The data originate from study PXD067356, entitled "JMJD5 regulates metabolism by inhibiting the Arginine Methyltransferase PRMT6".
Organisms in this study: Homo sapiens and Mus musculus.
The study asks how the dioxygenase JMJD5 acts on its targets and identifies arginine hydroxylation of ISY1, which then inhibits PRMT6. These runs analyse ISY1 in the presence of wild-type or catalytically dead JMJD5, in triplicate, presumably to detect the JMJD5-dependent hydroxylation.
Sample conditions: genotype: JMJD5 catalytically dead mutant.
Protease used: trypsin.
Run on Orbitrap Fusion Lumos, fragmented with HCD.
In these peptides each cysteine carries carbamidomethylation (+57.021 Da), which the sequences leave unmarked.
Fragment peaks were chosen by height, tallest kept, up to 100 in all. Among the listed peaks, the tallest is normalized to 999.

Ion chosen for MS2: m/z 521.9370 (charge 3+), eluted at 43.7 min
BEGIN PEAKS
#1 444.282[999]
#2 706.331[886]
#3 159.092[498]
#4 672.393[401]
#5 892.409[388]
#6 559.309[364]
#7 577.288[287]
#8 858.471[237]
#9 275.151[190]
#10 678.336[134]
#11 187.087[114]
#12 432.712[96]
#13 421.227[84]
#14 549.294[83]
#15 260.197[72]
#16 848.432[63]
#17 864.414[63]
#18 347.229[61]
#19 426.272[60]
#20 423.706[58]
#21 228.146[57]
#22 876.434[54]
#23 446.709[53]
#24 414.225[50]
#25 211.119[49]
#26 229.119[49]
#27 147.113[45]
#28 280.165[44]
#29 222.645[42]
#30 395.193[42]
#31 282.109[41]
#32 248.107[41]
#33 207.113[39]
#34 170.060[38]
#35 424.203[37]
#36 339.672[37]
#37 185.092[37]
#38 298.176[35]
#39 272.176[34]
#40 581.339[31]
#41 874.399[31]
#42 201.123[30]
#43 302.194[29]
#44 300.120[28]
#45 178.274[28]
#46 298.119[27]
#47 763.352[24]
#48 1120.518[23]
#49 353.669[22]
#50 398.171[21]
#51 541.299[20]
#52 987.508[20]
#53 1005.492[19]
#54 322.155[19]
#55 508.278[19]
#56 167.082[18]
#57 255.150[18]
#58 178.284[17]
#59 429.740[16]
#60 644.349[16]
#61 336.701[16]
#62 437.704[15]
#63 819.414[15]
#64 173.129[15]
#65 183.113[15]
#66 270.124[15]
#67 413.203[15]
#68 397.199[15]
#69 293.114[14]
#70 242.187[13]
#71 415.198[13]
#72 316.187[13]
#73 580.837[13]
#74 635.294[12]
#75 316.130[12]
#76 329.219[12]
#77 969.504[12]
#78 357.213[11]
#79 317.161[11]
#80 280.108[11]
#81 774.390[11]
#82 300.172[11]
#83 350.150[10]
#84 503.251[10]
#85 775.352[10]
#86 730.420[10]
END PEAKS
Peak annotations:
y1: 147.113
y2: 260.197
y3: 347.229
y4: 444.282
y4++: 222.645
y5: 559.309
y6: 672.393
y6++: 336.701
y7: 858.471
y7++: 429.740
y8: 987.508
b2: 228.146
b3: 414.225
b4: 577.288
b5: 706.331
b5++: 353.669
b6: 892.409
b6++: 446.709
b7: 1005.492
b7++: 503.251
b8: 1120.518
y2-H2O: 242.187
y3-H2O: 329.219
y4-H2O: 426.272
y5-H2O: 541.299
y7-NH3++: 421.227
y8-H2O: 969.504
b2-NH3: 211.119
b3-NH3: 397.199
b6-H2O: 874.399
b6-H2O++: 437.704
a4: 549.294
a5: 678.336
a6: 864.414
int(PS-H2O): 167.082
int(SI-CO): 173.129
int(SI-H2O): 183.113
int(PS): 185.092
int(SI): 201.123
int(LD): 229.119
int(WL-CO): 272.176
int(PSI-H2O): 280.165
int(DPS-H2O): 282.109
int(YE): 293.114
int(EW-H2O): 298.119
int(PSI): 298.176
int(DPS): 300.120
int(WL): 300.172
int(EW): 316.130
int(WY-CO): 322.155
int(WY): 350.150
int(LDPS): 413.203
int(WLD): 415.198
int(RWYE): 635.294
imm. W: 159.092
First choice: ARWYEWLDPSIK (0.99)
Error: +0.6 ppm; Bond coverage: 10 of 11; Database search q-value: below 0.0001; Precursor neutral mass: 1562.789 Da; Stretches of unproven order: A1-R2